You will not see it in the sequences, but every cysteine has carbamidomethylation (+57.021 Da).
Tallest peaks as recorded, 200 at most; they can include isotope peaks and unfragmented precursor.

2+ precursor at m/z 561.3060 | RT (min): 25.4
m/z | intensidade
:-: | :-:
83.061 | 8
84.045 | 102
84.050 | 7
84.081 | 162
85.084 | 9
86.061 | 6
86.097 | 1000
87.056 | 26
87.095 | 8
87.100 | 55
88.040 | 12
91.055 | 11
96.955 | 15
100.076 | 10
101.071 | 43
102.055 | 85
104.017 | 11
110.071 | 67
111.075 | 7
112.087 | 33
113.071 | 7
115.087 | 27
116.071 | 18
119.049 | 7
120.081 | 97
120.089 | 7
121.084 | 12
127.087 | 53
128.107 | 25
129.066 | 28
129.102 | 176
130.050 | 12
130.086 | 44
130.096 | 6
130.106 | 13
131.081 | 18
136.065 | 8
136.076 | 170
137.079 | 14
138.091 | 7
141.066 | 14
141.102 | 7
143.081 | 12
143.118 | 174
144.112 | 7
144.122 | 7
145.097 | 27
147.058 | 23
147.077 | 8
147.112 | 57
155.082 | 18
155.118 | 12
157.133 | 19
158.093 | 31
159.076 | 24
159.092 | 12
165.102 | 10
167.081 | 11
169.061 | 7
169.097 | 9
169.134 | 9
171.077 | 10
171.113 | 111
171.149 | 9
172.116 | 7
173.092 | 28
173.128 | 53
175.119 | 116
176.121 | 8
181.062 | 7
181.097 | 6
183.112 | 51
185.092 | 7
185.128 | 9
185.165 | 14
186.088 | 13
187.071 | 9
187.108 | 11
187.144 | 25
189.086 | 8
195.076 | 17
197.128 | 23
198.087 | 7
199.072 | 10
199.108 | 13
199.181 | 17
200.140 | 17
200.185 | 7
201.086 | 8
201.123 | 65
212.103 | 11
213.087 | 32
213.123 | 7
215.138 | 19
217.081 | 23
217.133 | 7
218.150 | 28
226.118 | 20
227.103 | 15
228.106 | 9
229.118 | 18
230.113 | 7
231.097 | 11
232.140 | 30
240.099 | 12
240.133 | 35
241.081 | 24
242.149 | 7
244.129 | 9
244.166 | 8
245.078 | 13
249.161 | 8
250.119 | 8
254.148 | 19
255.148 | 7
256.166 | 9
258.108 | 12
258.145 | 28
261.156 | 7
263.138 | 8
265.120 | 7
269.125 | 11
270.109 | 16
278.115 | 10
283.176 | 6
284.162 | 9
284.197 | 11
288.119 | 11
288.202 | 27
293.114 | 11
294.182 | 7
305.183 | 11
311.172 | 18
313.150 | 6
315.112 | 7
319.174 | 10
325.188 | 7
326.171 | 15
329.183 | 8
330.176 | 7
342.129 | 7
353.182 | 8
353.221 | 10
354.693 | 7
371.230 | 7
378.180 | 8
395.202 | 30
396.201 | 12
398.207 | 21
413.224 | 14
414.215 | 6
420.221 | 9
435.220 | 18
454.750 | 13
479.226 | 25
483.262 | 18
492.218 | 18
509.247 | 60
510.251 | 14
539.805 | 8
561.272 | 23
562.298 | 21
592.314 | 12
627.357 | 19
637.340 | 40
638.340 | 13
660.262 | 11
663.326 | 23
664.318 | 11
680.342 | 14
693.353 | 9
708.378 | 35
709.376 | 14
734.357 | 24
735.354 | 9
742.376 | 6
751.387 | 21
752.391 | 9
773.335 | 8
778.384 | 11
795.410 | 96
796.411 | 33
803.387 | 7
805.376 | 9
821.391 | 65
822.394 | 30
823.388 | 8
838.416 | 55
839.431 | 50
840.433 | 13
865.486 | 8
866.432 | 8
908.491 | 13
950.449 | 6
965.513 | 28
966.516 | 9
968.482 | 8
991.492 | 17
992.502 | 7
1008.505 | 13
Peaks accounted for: nothing assigned
Ranked matches: no reliable match
Observed mass: 1120.597 Da

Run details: Cleavage enzyme: trypsin. Peptides were fragmented with HCD.